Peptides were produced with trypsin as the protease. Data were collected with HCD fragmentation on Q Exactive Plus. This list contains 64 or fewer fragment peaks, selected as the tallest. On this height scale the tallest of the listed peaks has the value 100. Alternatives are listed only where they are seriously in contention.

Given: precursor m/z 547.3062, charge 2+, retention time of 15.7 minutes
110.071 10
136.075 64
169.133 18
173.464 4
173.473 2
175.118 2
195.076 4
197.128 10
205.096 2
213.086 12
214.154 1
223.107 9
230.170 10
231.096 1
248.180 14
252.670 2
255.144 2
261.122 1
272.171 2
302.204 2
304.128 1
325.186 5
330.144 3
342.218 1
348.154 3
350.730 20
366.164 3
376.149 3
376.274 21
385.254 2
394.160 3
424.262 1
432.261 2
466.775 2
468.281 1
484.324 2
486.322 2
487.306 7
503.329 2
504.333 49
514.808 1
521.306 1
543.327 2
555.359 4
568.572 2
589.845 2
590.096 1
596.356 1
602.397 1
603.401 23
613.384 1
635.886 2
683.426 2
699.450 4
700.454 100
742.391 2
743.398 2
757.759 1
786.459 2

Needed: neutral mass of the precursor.
The m/z less the proton mass (1.00728), all multiplied by 2, is 1092.598 Da.

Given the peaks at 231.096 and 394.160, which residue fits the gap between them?
The observed gap, 163.064, agrees with the residue mass of tyrosine (Y), 163.063.

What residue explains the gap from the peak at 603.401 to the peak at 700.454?
Peak-to-peak difference 97.053; matches proline (P), residue mass 97.053.

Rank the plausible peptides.
[+42.0106]-TSYPVQK[+229.1629], very high

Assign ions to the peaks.
y1 at 376.27, y2 at 504.33, y3 at 603.40, y4 at 700.45, y4 2+ at 350.73, y5 2+ at 432.26, b2 at 231.10, b3 at 394.16, y2-H2O at 486.32, y2-NH3 at 487.31, y4-NH3 at 683.43, y4-NH3 2+ at 342.22, y6-H2O 2+ at 466.78, b2-H2O at 213.09, b3-H2O at 376.15, a3 at 366.16, int PV-CO at 169.13, int PV at 197.13, int YP at 261.12, int PVQ at 325.19, int SYP-H2O at 330.14, int SYP at 348.15, immonium Y at 136.08, tag ion at 230.17

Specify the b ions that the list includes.
b2 and b3.

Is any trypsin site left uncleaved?
No missed sites.

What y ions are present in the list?
y1, y2, y3, y4 and y5.